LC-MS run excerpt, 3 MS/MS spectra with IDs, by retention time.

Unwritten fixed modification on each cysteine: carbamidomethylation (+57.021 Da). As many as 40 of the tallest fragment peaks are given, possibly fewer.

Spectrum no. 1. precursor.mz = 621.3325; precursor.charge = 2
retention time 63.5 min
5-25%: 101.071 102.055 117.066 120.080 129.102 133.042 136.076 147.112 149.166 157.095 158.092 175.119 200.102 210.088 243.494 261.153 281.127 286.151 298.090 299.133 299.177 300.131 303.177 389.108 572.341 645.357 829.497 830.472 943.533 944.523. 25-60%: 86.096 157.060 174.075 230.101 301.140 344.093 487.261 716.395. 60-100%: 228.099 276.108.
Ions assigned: 175.119 [y(1)]; 303.177 [y(2)]; 645.357 [y(5)]; 716.395 [y(6)]; 829.497 [y(7)]; 943.533 [y(8)]; 157.060 [b(1)]; 228.099 [b(2)]; 299.133 [b(3)]; 158.092 [y(1)-NH3]; 286.151 [y(2)-NH3]; 210.088 [b(2)-H2O]; 281.127 [b(3)-H2O]; 200.102 [a(2)]; 86.096 [immonium L/I]; 101.071 [immonium Q]
Interpretation: [+27.9949]-QAANLAQTLQR [90%]

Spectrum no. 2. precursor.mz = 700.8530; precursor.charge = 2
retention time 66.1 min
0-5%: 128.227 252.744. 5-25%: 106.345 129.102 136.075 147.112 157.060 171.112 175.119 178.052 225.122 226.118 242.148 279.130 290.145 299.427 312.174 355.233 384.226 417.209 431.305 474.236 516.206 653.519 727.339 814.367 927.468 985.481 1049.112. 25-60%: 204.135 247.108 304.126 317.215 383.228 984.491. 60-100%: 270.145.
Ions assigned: 175.119 [y(1)]; 312.174 [y(2)]; 727.339 [y(6)]; 814.367 [y(7)]; 927.468 [y(8)]; 984.491 [y(9)]; 247.108 [b(2)]; 304.126 [b(3)]; 417.209 [b(4)]; 474.236 [b(5)]; 242.148 [int. AGI]
Interpretation: [+27.9949]-FAGIGLSNTAEHR [85%]

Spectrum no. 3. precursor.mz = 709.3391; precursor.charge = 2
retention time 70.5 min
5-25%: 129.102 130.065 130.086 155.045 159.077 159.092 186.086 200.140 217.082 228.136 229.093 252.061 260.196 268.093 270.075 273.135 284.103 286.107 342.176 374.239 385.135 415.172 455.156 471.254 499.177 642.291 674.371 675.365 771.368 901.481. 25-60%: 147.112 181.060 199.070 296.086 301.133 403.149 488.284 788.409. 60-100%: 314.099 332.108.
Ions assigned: 147.112 [y(1)]; 260.196 [y(2)]; 374.239 [y(3)]; 488.284 [y(4)]; 674.371 [y(5)]; 788.409 [y(6)]; 901.481 [y(7)]; 217.082 [b(2)]; 332.108 [b(3)]; 403.149 [b(4)]; 129.102 [y(1)-H2O]; 130.086 [y(1)-NH3]; 471.254 [y(4)-NH3]; 771.368 [y(6)-NH3]; 199.070 [b(2)-H2O]; 314.099 [b(3)-H2O]; 385.135 [b(4)-H2O]; 499.177 [b(5)-H2O]; 186.086 [int. AN]; 200.140 [int. NI-CO]; 228.136 [int. NI]; 229.093 [int. NN]; 342.176 [int. NIN]; 415.172 [int. NWN]; 159.092 [immonium W]
Interpretation: [+27.9949]-TSDANINWNNLK [90%]

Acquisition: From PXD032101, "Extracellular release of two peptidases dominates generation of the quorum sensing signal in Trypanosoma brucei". The origin of the sample is Trypanosoma brucei. The study asks which peptidases bloodstream Trypanosoma brucei release, since these generate the oligopeptide quorum-sensing signal that drives stumpy-form differentiation. Proteins released into serum-free medium by slender forms, stumpy forms and stumpy forms 3 h or 6 h into differentiation were analysed in biological triplicate. Candidate peptidases were then tested by inducible overexpression and knockout in mouse infections. The sample: material: culture supernatant (released proteins); medium: Creek's Minimal Medium without serum; time: stumpy form; extract: acetone-precipitated protein, in-gel trypsin digest. The proteins underwent trypsin digestion. The instrument was Q Exactive.